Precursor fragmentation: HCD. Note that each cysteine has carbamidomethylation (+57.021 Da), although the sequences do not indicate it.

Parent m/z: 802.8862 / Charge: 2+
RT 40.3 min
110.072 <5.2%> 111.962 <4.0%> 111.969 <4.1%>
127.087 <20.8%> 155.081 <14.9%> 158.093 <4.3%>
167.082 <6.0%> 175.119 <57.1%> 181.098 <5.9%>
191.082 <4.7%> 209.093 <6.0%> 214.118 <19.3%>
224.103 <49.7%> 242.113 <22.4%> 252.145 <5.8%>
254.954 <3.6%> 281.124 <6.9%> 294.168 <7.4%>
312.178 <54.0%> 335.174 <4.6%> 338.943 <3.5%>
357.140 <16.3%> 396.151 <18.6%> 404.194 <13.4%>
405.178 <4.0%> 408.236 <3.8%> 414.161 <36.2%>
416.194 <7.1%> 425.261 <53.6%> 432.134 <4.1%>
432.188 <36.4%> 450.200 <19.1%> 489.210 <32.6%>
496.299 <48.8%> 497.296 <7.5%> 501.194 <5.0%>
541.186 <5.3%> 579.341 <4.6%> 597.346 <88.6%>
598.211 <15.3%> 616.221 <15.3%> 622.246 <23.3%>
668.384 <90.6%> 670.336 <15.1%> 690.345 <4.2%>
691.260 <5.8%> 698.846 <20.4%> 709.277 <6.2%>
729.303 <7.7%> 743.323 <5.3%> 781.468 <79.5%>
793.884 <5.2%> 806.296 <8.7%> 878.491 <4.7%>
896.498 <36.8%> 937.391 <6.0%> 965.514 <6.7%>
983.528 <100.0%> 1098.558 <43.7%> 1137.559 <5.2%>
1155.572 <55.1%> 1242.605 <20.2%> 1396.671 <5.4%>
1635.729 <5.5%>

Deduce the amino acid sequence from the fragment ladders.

The neutral mass calculated from the precursor m/z 802.8862 and charge 2+ is 1603.758 Da.

y ladder as read from the C-terminus, with water plus a proton (19.018) as the base:
y1 175.119: +156.101 = R
y2 312.178: +137.059 = H
y3 425.261: +113.083 = L/I
y4 496.299: +71.038 = A
y5 597.346: +101.047 = T
y6 668.384: +71.038 = A
y7 781.468: +113.084 = L/I
y8 896.498: +115.030 = D
y9 983.528: +87.030 = S
y10 1098.558: +115.030 = D
y11 1155.572: +57.014 = G
y12 1242.605: +87.033 = S
y14 1396.671: +154.066 = a gap that may be G + P (this step gives no order)
Gap between the last y ion and the whole peptide (MH+): 208.09 = a gap that may be A + H (this step gives no order)

The b series goes from the N-terminus, and its starting value is a proton (1.007):
b2 209.093: +208.086 = a gap that may be A + H (this step gives no order)
b? 450.200: +241.107 = an unresolved gap
b? 622.246: +172.046 = a gap that may be D + G (this step gives no order)
b? 709.277: +87.031 = S
b? 937.391: +228.114 = a gap that may be D + L/I, or E + V (this step gives no order)

What the steps support is [208.086][154.066]SGDSDLATALHR; they leave the rest open. Mass does not tell L from I, so L stands for either.

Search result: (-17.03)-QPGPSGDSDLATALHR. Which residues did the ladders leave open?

The gap of 208.086 is (-17.03)-QP, calculated 208.085.
The gap of 154.066 is GP, calculated 154.074.
Whole peptide: calculated 1603.759 Da, measured 1603.758.

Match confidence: near certain
Peak assignments: 175.119 -> y1; 312.178 -> y2; 425.261 -> y3; 496.299 -> y4; 597.346 -> y5; 668.384 -> y6; 781.468 -> y7; 896.498 -> y8; 983.528 -> y9; 1098.558 -> y10; 1155.572 -> y11; 1242.605 -> y12; 670.336 -> y13++; 1396.671 -> y14; 698.846 -> y14++; 209.093 -> b2; 450.200 -> b5; 622.246 -> b7; 709.277 -> b8; 937.391 -> b10; 158.093 -> y1-NH3; 294.168 -> y2-H2O; 408.236 -> y3-NH3; 579.341 -> y5-H2O; 878.491 -> y8-H2O; 965.514 -> y9-H2O; 1137.559 -> y11-H2O; 191.082 -> b2-H2O; 432.188 -> b5-H2O; 489.210 -> b6-H2O; 691.260 -> b8-H2O; 806.296 -> b9-H2O; 181.098 -> a2; 793.884 -> parent-H2O++; 127.087 -> int PG-CO; 155.081 -> int PG; 224.103 -> int GPS-H2O; 242.113 -> int GPS; 357.140 -> int PSGD; 110.072 -> imm. H